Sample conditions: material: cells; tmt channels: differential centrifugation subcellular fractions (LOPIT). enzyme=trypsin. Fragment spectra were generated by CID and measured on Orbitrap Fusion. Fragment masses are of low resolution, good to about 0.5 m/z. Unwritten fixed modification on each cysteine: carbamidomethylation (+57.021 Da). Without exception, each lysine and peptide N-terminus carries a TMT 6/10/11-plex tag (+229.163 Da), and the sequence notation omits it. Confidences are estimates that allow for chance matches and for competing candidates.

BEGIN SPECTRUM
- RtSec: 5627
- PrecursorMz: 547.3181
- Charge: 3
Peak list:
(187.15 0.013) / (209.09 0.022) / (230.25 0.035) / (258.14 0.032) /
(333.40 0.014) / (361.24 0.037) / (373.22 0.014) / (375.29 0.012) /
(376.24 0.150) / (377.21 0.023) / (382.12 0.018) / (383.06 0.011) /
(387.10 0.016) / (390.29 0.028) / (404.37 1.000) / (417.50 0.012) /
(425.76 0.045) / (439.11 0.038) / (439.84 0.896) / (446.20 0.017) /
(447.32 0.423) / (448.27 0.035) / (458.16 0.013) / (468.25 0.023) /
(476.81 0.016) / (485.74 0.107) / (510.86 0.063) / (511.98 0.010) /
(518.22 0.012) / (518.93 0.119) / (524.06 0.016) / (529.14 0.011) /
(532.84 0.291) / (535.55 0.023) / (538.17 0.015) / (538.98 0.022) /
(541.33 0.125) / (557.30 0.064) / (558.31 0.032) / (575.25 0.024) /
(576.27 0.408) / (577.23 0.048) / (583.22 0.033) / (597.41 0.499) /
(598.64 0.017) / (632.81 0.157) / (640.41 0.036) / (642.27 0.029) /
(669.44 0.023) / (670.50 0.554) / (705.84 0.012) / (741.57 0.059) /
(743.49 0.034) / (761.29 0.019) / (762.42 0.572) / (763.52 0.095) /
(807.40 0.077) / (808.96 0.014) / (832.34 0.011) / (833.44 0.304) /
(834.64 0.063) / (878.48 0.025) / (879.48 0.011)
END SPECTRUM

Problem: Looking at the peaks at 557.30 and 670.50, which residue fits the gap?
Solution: They sit 113.20 apart, and that matches leucine or isoleucine (L/I) (residue mass 113.08).

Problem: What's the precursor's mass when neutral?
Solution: The m/z less the proton mass (1.00728), all multiplied by 3, is 1638.932 Da.

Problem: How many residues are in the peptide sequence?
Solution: The peptide has 10 residues.

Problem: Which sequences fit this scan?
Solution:
  MPVIHAWEAK: 99%

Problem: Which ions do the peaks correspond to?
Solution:
376.24: y1
447.32: y2
576.27: y3
762.42: y4
833.44: y5
485.74: y6++
640.41: y9++
361.24: b1
557.30: b3
670.50: b4
807.40: b5
404.37: b5++
878.48: b6
439.84: b6++
532.84: b7++
597.41: b8++
632.81: b9++
541.33: prec-H2O+++
377.21: y1 13C
448.27: y2 13C
577.23: y3 13C
763.52: y4 13C
834.64: y5 13C
879.48: b6 13C

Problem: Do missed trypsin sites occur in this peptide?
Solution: No missed sites.

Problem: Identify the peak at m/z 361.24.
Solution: m/z 361.24 = b1; the first residue (M), charge 1+.

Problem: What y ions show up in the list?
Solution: y1, y2, y3, y4, y5, y6 and y9.